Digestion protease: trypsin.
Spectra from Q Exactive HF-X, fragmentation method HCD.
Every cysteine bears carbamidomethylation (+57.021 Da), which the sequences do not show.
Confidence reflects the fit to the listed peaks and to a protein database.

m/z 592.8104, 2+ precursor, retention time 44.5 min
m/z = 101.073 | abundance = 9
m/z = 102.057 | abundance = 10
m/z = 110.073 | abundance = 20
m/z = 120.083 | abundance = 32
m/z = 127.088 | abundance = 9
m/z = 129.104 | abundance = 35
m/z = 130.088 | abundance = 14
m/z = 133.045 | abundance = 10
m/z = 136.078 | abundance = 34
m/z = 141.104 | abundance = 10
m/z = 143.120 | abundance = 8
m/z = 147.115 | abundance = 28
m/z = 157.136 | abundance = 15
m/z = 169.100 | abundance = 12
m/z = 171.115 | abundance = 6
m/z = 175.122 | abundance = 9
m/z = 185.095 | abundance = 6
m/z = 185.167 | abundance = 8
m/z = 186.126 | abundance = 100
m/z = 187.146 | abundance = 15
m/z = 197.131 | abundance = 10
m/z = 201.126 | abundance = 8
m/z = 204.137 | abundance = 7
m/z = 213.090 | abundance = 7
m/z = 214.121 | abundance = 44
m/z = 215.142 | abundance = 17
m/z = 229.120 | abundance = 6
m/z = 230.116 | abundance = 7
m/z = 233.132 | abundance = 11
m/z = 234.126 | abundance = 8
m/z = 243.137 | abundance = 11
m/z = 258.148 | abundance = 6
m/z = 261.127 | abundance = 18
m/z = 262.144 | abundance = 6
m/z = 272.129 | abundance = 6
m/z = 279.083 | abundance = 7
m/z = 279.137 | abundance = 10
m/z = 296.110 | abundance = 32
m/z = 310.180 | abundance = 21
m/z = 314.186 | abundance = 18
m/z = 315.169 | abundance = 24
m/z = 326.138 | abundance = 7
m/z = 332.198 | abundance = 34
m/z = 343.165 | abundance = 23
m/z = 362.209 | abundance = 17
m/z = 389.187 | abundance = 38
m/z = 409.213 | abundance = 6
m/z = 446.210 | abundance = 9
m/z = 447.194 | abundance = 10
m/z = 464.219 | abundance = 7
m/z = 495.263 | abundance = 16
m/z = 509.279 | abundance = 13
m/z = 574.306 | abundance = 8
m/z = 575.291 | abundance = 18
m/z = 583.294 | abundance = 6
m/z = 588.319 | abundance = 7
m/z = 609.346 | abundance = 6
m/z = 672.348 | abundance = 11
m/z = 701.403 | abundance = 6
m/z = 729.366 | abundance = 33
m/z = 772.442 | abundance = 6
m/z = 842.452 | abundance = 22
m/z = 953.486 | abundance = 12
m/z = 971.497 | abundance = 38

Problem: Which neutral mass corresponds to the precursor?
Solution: 1183.606 Da, i.e. (m/z − 1.00728) × 2.

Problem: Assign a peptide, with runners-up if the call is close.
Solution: NVEIGYFSQK
Reliability: 0.99
Lower-ranked matches: none in contention

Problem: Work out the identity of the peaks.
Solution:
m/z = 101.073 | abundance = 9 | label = Q immonium
m/z = 102.057 | abundance = 10 | label = E immonium
m/z = 110.073 | abundance = 20 | label = unknown
m/z = 120.083 | abundance = 32 | label = F immonium
m/z = 127.088 | abundance = 9 | label = unknown
m/z = 129.104 | abundance = 35 | label = y1-H2O
m/z = 130.088 | abundance = 14 | label = y1-NH3
m/z = 133.045 | abundance = 10 | label = unknown
m/z = 136.078 | abundance = 34 | label = Y immonium
m/z = 141.104 | abundance = 10 | label = unknown
m/z = 143.120 | abundance = 8 | label = int(IG-CO)
m/z = 147.115 | abundance = 28 | label = y1
m/z = 157.136 | abundance = 15 | label = unknown
m/z = 169.100 | abundance = 12 | label = unknown
m/z = 171.115 | abundance = 6 | label = int(IG)
m/z = 175.122 | abundance = 9 | label = unknown
m/z = 185.095 | abundance = 6 | label = unknown
m/z = 185.167 | abundance = 8 | label = unknown
m/z = 186.126 | abundance = 100 | label = a2
m/z = 187.146 | abundance = 15 | label = unknown
m/z = 197.131 | abundance = 10 | label = unknown
m/z = 201.126 | abundance = 8 | label = int(VE-CO)
m/z = 204.137 | abundance = 7 | label = unknown
m/z = 213.090 | abundance = 7 | label = unknown
m/z = 214.121 | abundance = 44 | label = b2
m/z = 215.142 | abundance = 17 | label = int(EI-CO)
m/z = 229.120 | abundance = 6 | label = int(VE)
m/z = 230.116 | abundance = 7 | label = unknown
m/z = 233.132 | abundance = 11 | label = unknown
m/z = 234.126 | abundance = 8 | label = unknown
m/z = 243.137 | abundance = 11 | label = int(EI)
m/z = 258.148 | abundance = 6 | label = y2-NH3
m/z = 261.127 | abundance = 18 | label = unknown
m/z = 262.144 | abundance = 6 | label = unknown
m/z = 272.129 | abundance = 6 | label = unknown
m/z = 279.083 | abundance = 7 | label = unknown
m/z = 279.137 | abundance = 10 | label = unknown
m/z = 296.110 | abundance = 32 | label = unknown
m/z = 310.180 | abundance = 21 | label = unknown
m/z = 314.186 | abundance = 18 | label = unknown
m/z = 315.169 | abundance = 24 | label = a3
m/z = 326.138 | abundance = 7 | label = b3-NH3
m/z = 332.198 | abundance = 34 | label = unknown
m/z = 343.165 | abundance = 23 | label = b3
m/z = 362.209 | abundance = 17 | label = y3
m/z = 389.187 | abundance = 38 | label = unknown
m/z = 409.213 | abundance = 6 | label = unknown
m/z = 446.210 | abundance = 9 | label = unknown
m/z = 447.194 | abundance = 10 | label = unknown
m/z = 464.219 | abundance = 7 | label = unknown
m/z = 495.263 | abundance = 16 | label = b5-H2O
m/z = 509.279 | abundance = 13 | label = y4
m/z = 574.306 | abundance = 8 | label = unknown
m/z = 575.291 | abundance = 18 | label = unknown
m/z = 583.294 | abundance = 6 | label = unknown
m/z = 588.319 | abundance = 7 | label = unknown
m/z = 609.346 | abundance = 6 | label = unknown
m/z = 672.348 | abundance = 11 | label = y5
m/z = 701.403 | abundance = 6 | label = unknown
m/z = 729.366 | abundance = 33 | label = y6
m/z = 772.442 | abundance = 6 | label = unknown
m/z = 842.452 | abundance = 22 | label = y7
m/z = 953.486 | abundance = 12 | label = y8-H2O
m/z = 971.497 | abundance = 38 | label = y8

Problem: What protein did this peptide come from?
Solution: ABC-F family ATP-binding cassette domain-containing protein (RAK27_10095, A0AAW9JRB0, Carnobacterium maltaromaticum), residues 328 to 337.

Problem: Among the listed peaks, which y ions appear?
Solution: y1, y3, y4, y5, y6, y7 and y8.

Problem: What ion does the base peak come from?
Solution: m/z 186.126: a2, the first 2 residues (NV), charge 1+, minus CO.